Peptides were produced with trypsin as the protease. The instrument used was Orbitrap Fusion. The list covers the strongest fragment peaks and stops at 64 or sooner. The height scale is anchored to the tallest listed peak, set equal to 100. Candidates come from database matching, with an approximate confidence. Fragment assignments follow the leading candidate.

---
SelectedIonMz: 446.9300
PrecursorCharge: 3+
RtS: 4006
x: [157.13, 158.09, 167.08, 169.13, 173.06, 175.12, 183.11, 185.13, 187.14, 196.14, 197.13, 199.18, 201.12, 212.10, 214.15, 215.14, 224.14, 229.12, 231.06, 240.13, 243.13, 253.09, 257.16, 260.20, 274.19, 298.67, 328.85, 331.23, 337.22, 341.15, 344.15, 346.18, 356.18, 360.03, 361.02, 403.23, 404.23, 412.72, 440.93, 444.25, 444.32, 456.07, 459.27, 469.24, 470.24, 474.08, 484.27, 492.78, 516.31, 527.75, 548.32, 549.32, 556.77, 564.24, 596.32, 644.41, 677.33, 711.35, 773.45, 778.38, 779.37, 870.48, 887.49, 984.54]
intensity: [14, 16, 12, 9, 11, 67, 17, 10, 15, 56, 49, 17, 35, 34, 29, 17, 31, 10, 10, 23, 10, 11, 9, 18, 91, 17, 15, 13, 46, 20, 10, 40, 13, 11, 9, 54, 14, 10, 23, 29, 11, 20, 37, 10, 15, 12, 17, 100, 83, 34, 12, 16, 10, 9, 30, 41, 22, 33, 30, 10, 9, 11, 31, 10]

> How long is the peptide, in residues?
A total of 11 residues.

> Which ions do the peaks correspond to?
175.12 (y1 +R) | 274.19 (y2 +V) | 403.23 (y3 +E) | 516.31 (y4 +I) | 644.41 (y5 +K) | 773.45 (y6 +E) | 887.49 (y7 +N) | 444.25 (y7(2+)) | 492.78 (y8(2+) +P) | 328.85 (y8(3+)) | 549.32 (y9(2+) +L) | 158.09 (y1-17) | 257.16 (y2-17) | 484.27 (y8-17(2+)) | 224.14 (b2-18) | 337.22 (b3-18) | 548.32 (b5-18) | 214.15 (a2) | 440.93 (precursor-18(3+)) | 201.12 (int EV-28) | 212.10 (int PN) | 215.14 (int IE-28) | 229.12 (int EV) | 243.13 (int IE) | 341.15 (int PNE) | 469.24 (int PNEK)

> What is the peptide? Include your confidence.
QILPNEKIEVR
Conf.: 99%